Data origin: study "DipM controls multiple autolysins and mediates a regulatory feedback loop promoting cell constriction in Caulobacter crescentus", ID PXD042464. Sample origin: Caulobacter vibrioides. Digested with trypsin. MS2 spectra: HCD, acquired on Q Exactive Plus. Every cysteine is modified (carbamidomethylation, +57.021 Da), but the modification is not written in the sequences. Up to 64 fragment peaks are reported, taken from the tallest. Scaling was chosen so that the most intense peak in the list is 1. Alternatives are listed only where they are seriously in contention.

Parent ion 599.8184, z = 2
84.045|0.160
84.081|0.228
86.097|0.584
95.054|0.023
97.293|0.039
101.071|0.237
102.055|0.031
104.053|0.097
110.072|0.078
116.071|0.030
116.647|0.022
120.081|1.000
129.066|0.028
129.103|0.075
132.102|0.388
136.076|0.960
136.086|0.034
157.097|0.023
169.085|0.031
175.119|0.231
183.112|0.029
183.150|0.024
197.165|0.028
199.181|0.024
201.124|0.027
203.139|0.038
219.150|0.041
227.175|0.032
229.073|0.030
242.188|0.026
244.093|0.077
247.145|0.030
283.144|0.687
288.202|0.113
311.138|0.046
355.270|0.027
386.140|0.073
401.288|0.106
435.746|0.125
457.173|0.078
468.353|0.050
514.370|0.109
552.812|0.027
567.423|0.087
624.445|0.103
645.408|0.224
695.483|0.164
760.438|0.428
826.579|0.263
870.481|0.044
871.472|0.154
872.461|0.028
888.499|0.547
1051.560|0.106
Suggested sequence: FYQDMLLIR
Reliability: very high
Elemental formula: C56H87N13O14S
Precursor error: +0.5 ppm
Share of listed intensity explained: 73%
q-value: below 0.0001
Neutral mass: 1197.622 Da
Residues the ladder does not order: none
Annotated peaks: immonium Q-NH3 (84.045), immonium L/I (86.097), immonium Q (101.071), immonium M (104.053), immonium F (120.081), immonium Y (136.076), y1 (175.119), internal-LL-CO (199.181), internal-LL (227.175), internal-QD (244.093), a2 (283.144), y2 (288.202), b2 (311.138), y3 (401.288), y7-H2O 2+ (435.746), y4 (514.370), y5 (645.408), y6 (760.438), y7-H2O (870.481), y7-NH3 (871.472), y7 (888.499), y8 (1051.560)